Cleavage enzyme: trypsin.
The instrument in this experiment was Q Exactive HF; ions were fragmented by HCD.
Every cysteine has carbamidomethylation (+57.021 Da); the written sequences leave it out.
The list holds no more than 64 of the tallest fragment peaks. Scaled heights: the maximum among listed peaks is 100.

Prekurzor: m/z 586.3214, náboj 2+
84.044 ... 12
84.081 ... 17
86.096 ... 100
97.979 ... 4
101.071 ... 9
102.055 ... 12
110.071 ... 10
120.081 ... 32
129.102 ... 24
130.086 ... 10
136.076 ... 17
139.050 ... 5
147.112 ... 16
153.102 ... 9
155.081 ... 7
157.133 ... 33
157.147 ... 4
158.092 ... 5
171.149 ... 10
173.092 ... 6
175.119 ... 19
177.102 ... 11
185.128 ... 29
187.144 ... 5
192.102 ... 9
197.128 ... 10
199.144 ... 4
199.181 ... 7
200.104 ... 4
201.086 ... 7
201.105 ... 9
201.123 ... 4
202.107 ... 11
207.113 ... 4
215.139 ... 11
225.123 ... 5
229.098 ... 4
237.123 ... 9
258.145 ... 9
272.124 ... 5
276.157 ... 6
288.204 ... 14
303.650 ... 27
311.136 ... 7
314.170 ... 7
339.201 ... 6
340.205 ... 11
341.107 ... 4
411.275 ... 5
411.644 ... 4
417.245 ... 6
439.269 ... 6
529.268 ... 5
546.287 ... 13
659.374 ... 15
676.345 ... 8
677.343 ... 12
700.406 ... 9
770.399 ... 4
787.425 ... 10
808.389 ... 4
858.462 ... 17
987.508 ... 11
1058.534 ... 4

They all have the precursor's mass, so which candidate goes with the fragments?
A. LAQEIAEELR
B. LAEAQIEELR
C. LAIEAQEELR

Best fit: B

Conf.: 90%
What each peak is: imm. L/I at 86.10, a2 at 157.13, b2 at 185.13, y1 at 175.12, y7 at 858.46, y5 at 659.37, y2 at 288.20, y4 at 546.29, imm. E-18 at 84.04, imm. E at 102.06, y8 at 987.51, y6 at 787.43, imm. Q at 101.07, b3 at 314.17, y3 at 417.25, internal AEA at 272.12, y4-17 at 529.27, y1-17 at 158.09, y9 at 1058.53, y6-17 at 770.40